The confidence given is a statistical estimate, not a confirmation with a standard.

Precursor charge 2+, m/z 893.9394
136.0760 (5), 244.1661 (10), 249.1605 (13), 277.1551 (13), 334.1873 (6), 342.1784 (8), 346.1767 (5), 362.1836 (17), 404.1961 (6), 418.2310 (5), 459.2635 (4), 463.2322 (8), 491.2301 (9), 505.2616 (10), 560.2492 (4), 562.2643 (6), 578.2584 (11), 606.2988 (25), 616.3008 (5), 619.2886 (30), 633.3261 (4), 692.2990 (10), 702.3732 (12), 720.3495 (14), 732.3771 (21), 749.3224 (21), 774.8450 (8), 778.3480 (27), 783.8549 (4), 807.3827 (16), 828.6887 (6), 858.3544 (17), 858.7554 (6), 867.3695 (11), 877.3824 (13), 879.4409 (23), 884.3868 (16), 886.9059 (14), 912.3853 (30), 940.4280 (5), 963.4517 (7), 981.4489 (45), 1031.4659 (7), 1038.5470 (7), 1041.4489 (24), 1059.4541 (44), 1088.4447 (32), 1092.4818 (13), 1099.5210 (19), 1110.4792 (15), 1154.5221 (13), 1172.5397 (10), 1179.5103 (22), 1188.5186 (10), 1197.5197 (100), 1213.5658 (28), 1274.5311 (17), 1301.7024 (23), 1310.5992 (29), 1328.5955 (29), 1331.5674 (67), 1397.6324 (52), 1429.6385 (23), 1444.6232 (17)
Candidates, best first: {"YLLSLSESSSSQSN[Deamidated]GVK": 0.90}
Calculated mass: 1785.8632 Da
Matched intensity: 35%
Species: Toxoplasma gondii
Identified fragments: 1197.5197 y12, 1397.6324 y14, 981.4489 y10, 1310.5992 y13, 1179.5103 y12-H2O, 807.3827 y8, 1110.4792 y11, 720.3495 y7, 877.3824 y9-NH3, 277.1551 b2, 249.1605 a2, 1092.4818 y11-H2O, 505.2616 y5, 491.2301 y10^2, 963.4517 y10-H2O, 404.1961 y8^2, 418.2310 y4, 616.3008 y6-NH3, 136.0760 Y immonium, 459.2635 b4-H2O, 633.3261 y6

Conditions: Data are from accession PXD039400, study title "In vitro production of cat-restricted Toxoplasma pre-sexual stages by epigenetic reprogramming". The study's record names Homo sapiens and Toxoplasma gondii RH. Sample details: strain: RH AP2XII-1 mAID / AP2XI-2 mAID; material: infected human foreskin fibroblast cells; genotype: AP2XII-1 and AP2XI-2 conditional double knockdown (auxin-inducible degron); treatment: indole-3-acetic acid (AP2 depletion); time: 48 h; medium: DMEM with 10% fetal bovine serum. The peptides result from digestion with trypsin. Tandem mass spectra were obtained on Q Exactive HF.